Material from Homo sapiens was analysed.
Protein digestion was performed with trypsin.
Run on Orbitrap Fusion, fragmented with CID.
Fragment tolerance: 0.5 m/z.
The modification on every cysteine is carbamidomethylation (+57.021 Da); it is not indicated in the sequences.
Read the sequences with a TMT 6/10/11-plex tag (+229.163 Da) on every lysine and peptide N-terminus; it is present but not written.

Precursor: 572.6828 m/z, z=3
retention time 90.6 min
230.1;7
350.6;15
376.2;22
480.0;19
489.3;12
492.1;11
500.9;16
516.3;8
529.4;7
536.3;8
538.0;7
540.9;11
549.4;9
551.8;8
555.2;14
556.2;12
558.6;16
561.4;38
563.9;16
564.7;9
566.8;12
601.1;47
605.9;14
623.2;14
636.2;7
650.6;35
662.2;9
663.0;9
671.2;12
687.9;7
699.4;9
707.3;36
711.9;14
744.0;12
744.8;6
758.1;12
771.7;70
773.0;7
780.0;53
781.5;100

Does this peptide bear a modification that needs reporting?
Negative.

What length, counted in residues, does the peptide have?
Length: 10 residues.

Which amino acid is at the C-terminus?
R (arginine).

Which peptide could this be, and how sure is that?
{"LEKEIEVLER": "secure, 99%"}

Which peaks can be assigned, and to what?
  480.0 b_4++
  516.3 y_4
  536.3 b_5++
  566.8 parent-H2O+++
  601.1 b_6++
  623.2 y_8++
  650.6 b_7++
  687.9 y_9++
  707.3 b_8++
  771.7 b_9++